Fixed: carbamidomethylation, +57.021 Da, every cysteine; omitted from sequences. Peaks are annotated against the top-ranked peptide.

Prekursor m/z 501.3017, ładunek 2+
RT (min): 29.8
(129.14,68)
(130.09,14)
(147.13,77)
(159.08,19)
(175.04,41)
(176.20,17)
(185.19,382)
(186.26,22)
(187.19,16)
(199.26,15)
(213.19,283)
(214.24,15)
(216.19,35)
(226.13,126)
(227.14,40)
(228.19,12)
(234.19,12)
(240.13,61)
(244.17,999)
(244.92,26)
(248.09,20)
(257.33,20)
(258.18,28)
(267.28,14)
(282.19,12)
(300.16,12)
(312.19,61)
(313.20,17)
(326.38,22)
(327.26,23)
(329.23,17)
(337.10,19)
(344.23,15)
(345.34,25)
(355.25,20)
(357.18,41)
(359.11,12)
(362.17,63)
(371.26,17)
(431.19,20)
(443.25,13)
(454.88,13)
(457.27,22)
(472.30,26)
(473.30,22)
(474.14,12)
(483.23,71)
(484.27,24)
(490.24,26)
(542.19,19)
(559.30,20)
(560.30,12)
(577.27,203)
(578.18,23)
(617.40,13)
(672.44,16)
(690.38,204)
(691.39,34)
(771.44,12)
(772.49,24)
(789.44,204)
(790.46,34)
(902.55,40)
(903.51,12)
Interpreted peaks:
| m/z | ion |
|---|---|
| 129.14 | y1-H2O |
| 147.13 | y1 |
| 185.19 | a2 |
| 213.19 | b2 |
| 248.09 | y2 |
| 312.19 | b3 |
| 362.17 | y3 |
| 472.30 | y4-H2O |
| 490.24 | y4 |
| 559.30 | y5-H2O |
| 577.27 | y5 |
| 578.18 | y5+i |
| 690.38 | y6 |
| 691.39 | y6+i |
| 772.49 | y7-NH3 |
| 789.44 | y7 |
| 790.46 | y7+i |
| 902.55 | y8 |
| 903.51 | y8+i |
Possible peptides:
#1 VLVLSQNTK - 99%
Formula: C44H80N12O14 | Calculated mass: 1000.5917 Da | Backbone bonds with an ion: 8 of 8 | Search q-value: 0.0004 | Source protein: T-complex protein 1 subunit gamma (CCT3, P49368) | Protein's organism: Homo sapiens | Observed mass: 1000.589 Da | Termini: one end was not made by the enzyme | Order not fixed by the main ion series: none

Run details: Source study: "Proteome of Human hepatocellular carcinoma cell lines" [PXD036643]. Sample from Homo sapiens. Recorded for this sample: run type: fraction series; strain: HCCLM3; material: cultured cells; health: hepatocellular carcinoma; medium: DMEM with 10% fetal bovine serum; extract: whole-cell lysate tryptic peptides, high-pH reversed-phase fractionated; fraction: 5. Protease for the digest: trypsin. Acquisition: HCD on Q Exactive HF. Fragment m/z values are accurate only to about 0.5.